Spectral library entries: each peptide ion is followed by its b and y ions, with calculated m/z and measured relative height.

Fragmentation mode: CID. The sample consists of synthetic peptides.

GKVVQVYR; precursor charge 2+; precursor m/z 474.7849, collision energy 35
• 175.119 — 13 (y1+)
• 186.124 — 38 (b2+)
• 256.663 — 4 (b5++)
• 285.192 — 29 (b3+)
• 338.182 — 13 (y2+)
• 382.227 — 1 (y6++)
• 384.261 — 22 (b4+)
• 387.729 — 1 (b7++)
• 437.251 — 17 (y3+)
• 446.274 — 10 (y7++)
• 512.319 — 2 (b5+)
• 565.309 — 51 (y4+)
• 611.388 — 7 (b6+)
• 664.378 — 100 (y5+)
• 763.446 — 93 (y6+)
• 774.451 — 7 (b7+)

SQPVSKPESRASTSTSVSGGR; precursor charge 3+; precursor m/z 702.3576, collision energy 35
• 216.098 — 2 (b2+)
• 412.219 — 3 (b4+)
• 627.346 — 14 (b6+)
• 739.863 — 23 (y15++)
• 803.911 — 5 (y16++)
• 847.427 — 22 (y17++)
• 853.441 — 3 (b8+)
• 896.961 — 5 (y18++)
• 945.487 — 100 (y19++)

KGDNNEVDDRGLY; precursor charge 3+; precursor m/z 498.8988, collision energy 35
• 182.081 — 12 (y1+)
• 312.161 — 1 (y5++)
• 329.643 — 10 (b6++)
• 369.674 — 6 (y6++)
• 379.177 — 17 (b7++)
• 419.209 — 6 (y7++)
• 436.691 — 4 (b8++)
• 483.730 — 3 (y8++)
• 529.237 — 2 (b5+)
• 572.255 — 5 (b10++)
• 600.766 — 3 (b11++)
• 623.315 — 5 (y5+)
• 657.308 — 100 (b12++)
• 658.279 — 33 (b6+)
• 738.342 — 32 (y6+)
• 757.348 — 3 (b7+)
• 837.410 — 6 (y7+)

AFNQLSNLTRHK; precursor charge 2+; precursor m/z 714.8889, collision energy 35
• 284.172 — 11 (y2+)
• 333.156 — 6 (b3+)
• 440.273 — 17 (y3+)
• 461.214 — 17 (b4+)
• 484.785 — 6 (y8++)
• 541.320 — 44 (y4+)
• 574.298 — 22 (b5+)
• 605.836 — 50 (y10++)
• 641.836 — 67 (b11++)
• 654.405 — 22 (y5+)
• 661.330 — 17 (b6+)
• 679.370 — 22 (y11++)
• 768.448 — 28 (y6+)
• 855.480 — 100 (y7+)
• 888.457 — 17 (b8+)
• 968.564 — 44 (y8+)
• 1096.622 — 11 (y9+)
• 1145.606 — 94 (b10+)
• 1210.665 — 6 (y10+)
• 1282.665 — 33 (b11+)

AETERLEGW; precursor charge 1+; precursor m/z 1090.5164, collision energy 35
• 431.177 — 1 (b4+)
• 587.278 — 26 (b5+)
• 660.346 — 36 (y5+)
• 700.362 — 11 (b6+)
• 789.389 — 5 (y6+)
• 829.405 — 100 (b7+)
• 886.427 — 17 (b8+)
• 890.437 — 90 (y7+)
• 1019.479 — 2 (y8+)

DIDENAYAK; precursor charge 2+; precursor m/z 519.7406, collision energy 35
• 218.150 — 3 (y2+)
• 229.118 — 21 (b2+)
• 344.145 — 5 (b3+)
• 381.213 — 4 (y3+)
• 405.685 — 3 (y7++)
• 452.250 — 2 (y4+)
• 462.227 — 3 (y8++)
• 473.188 — 2 (b4+)
• 566.293 — 7 (y5+)
• 587.231 — 1 (b5+)
• 658.268 — 3 (b6+)
• 695.336 — 9 (y6+)
• 810.363 — 100 (y7+)
• 821.331 — 3 (b7+)
• 892.368 — 3 (b8+)

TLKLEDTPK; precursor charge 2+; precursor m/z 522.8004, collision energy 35
• 215.139 — 10 (b2+)
• 228.663 — 2 (b4++)
• 244.166 — 13 (y2+)
• 295.145 — 6 (y5++)
• 343.234 — 8 (b3+)
• 345.213 — 54 (y3+)
• 350.697 — 1 (b6++)
• 401.221 — 6 (b7++)
• 415.735 — 100 (y7++)
• 449.748 — 15 (b8++)
• 456.318 — 33 (b4+)
• 460.240 — 18 (y4+)
• 472.277 — 18 (y8++)
• 585.361 — 15 (b5+)
• 589.283 — 51 (y5+)
• 700.388 — 64 (b6+)
• 702.367 — 99 (y6+)
• 801.435 — 13 (b7+)
• 830.462 — 69 (y7+)
• 898.488 — 10 (b8+)
• 943.546 — 4 (y8+)